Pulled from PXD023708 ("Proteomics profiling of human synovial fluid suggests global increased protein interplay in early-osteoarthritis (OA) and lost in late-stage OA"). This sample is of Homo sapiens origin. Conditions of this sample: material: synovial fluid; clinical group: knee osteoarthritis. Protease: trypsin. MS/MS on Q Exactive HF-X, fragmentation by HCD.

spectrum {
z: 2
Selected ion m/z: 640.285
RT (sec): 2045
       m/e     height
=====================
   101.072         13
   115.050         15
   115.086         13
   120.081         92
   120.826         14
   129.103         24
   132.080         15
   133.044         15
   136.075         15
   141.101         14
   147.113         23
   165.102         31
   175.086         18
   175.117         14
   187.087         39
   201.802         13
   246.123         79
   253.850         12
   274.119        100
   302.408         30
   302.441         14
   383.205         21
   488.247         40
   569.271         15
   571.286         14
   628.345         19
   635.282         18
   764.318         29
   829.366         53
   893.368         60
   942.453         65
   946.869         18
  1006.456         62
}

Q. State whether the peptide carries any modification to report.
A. Yep: oxidation on M6.

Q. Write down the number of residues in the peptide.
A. 10 amino acid residues.

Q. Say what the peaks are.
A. y1 (175.117), y4 (488.247), y5 (635.282), y6 (764.318), y7 (893.368), y8 (1006.456), b2 (274.119), y5-CH4SO (571.286), y7-CH4SO (829.366), y8-CH4SO (942.453), a2 (246.123)

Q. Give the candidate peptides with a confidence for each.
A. SWIEEM(+15.99)PSER
Probability correct: 99%
Alternatives: -

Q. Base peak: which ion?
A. What appears at m/z 274.119 is b2, namely the first 2 residues (SW), charge 1+.

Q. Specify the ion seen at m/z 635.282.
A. For m/z 635.282, the assignment is y5: the last 5 residues (MPSER), charge 1+.